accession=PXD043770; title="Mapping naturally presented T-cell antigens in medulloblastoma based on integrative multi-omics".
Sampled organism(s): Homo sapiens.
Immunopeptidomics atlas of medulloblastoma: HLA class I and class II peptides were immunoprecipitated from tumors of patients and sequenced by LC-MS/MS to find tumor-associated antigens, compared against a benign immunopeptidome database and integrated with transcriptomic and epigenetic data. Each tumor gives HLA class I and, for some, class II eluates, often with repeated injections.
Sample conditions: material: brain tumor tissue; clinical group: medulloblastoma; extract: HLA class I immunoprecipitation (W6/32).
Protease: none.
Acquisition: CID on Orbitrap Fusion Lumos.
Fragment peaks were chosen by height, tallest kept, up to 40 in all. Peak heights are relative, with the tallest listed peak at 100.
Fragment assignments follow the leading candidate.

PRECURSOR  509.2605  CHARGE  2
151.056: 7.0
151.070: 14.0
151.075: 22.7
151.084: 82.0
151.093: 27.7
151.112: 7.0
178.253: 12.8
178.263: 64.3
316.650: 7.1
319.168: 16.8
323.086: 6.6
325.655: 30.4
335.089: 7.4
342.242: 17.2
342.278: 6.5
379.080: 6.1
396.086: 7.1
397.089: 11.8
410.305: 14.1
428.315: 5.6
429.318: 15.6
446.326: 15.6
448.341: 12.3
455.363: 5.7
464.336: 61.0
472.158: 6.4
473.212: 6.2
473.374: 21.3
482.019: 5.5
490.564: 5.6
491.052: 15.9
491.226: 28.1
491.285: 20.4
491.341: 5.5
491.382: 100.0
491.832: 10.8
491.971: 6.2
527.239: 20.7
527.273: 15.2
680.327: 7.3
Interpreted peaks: none made
Proposed sequence: not identified
Measured neutral mass: 1016.506 Da